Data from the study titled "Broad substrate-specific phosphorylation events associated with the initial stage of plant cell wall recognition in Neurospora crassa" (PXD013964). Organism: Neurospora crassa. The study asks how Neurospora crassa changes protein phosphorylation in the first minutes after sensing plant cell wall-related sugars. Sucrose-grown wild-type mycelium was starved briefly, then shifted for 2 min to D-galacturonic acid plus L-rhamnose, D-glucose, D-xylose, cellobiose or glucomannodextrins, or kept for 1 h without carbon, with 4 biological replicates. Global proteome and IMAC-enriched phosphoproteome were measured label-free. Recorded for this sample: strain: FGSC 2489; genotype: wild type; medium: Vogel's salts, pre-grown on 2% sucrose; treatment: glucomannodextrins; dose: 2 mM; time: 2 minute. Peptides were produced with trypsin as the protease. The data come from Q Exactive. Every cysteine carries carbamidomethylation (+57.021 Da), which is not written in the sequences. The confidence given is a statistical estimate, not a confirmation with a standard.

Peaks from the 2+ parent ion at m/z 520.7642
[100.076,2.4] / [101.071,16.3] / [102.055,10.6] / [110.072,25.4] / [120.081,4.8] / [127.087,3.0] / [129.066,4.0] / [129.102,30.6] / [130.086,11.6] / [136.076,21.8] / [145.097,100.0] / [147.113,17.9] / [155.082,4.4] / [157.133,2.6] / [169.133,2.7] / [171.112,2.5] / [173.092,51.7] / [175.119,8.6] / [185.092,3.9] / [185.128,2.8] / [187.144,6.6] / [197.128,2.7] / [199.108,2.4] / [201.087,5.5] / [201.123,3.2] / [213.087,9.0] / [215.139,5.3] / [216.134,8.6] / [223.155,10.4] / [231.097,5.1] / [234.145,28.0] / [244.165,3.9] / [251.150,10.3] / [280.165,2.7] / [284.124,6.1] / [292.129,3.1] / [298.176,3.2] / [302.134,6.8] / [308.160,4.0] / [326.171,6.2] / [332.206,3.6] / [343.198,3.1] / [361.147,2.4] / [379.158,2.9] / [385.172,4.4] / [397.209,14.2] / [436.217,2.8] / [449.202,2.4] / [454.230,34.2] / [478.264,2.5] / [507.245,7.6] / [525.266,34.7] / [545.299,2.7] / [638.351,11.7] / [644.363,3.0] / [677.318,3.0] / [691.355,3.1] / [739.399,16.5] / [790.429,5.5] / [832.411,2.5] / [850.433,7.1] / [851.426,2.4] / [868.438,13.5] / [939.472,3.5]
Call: TAETIAGYSK (confident, 99%)
Elemental formula: C45H73N11O17; Theoretical neutral mass: 1039.5186 Da; Precursor error: -4.6 ppm; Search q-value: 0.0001; Source protein: Probable enoyl-CoA hydratase, mitochondrial (NCU06448, Q7RYW9); Species: Neurospora crassa; Residues the ladder does not order: none
Assignments:
[100.076,2.4] unassigned / [101.071,16.3] AG-CO internal / [102.055,10.6] imm(E) / [110.072,25.4] unassigned / [120.081,4.8] unassigned / [127.087,3.0] unassigned / [129.066,4.0] AG internal / [129.102,30.6] y1-H2O / [130.086,11.6] y1-NH3 / [136.076,21.8] imm(Y) / [145.097,100.0] a2 / [147.113,17.9] y1 / [155.082,4.4] b2-H2O / [157.133,2.6] IA-CO internal / [169.133,2.7] unassigned / [171.112,2.5] unassigned / [173.092,51.7] b2 / [175.119,8.6] unassigned / [185.092,3.9] unassigned / [185.128,2.8] IA internal / [187.144,6.6] TI-CO internal / [197.128,2.7] TI-H2O internal / [199.108,2.4] unassigned / [201.087,5.5] AE internal / [201.123,3.2] unassigned / [213.087,9.0] ET-H2O internal / [215.139,5.3] TI internal / [216.134,8.6] y2-H2O / [223.155,10.4] unassigned / [231.097,5.1] ET internal / [234.145,28.0] y2 / [244.165,3.9] unassigned / [251.150,10.3] unassigned / [280.165,2.7] unassigned / [284.124,6.1] b3-H2O / [292.129,3.1] AGY internal / [298.176,3.2] unassigned / [302.134,6.8] b3 / [308.160,4.0] unassigned / [326.171,6.2] unassigned / [332.206,3.6] unassigned / [343.198,3.1] TIAG internal / [361.147,2.4] unassigned / [379.158,2.9] unassigned / [385.172,4.4] b4-H2O / [397.209,14.2] y3 / [436.217,2.8] y4-H2O / [449.202,2.4] unassigned / [454.230,34.2] y4 / [478.264,2.5] unassigned / [507.245,7.6] unassigned / [525.266,34.7] y5 / [545.299,2.7] unassigned / [638.351,11.7] y6 / [644.363,3.0] unassigned / [677.318,3.0] unassigned / [691.355,3.1] unassigned / [739.399,16.5] y7 / [790.429,5.5] unassigned / [832.411,2.5] unassigned / [850.433,7.1] y8-H2O / [851.426,2.4] unassigned / [868.438,13.5] y8 / [939.472,3.5] y9